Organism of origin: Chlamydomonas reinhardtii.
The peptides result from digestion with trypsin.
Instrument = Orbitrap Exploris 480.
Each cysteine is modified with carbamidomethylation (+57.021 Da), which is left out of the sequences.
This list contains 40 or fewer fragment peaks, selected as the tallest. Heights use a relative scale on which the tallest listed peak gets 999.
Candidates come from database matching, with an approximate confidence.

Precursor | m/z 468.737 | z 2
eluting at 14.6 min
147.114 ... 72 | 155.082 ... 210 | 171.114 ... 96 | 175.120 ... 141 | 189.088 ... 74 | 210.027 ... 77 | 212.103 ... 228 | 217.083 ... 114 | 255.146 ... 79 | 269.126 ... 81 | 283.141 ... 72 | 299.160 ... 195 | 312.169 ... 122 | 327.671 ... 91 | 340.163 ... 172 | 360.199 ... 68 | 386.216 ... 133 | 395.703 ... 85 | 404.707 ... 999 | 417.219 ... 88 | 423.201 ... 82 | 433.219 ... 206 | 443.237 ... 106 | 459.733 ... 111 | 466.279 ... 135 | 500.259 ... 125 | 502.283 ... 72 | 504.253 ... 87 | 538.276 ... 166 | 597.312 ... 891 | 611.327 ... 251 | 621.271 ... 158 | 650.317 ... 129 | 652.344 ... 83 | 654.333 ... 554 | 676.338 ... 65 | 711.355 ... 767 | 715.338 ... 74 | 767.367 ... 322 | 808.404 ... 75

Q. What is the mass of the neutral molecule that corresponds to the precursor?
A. 935.459 Da, which is the difference m/z − 1.00728 multiplied by 2.

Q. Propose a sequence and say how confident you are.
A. AGPGGPGGPGGR - 0.99

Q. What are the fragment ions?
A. 404.707 [y10^2]; 597.312 [y7]; 711.355 [y9]; 654.333 [y8]; 212.103 [GPG internal]; 155.082 [GP internal]; 433.219 [y11^2]; 299.160 [y7^2]; 340.163 [b5]; 175.120 [y1]; 386.216 [y4]; 500.259 [y6]; 312.169 [a5]; 459.733 [precursor-H2O^2]; 443.237 [y5]; 327.671 [y8^2]; 423.201 [PGGPGG internal]; 269.126 [GPGG internal]; 255.146 [a4]; 808.404 [y10]; 283.141 [b4]

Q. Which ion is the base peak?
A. The peak at m/z 404.707 comes from y10^2, that is, the last 10 residues (PGGPGGPGGR), charge 2+.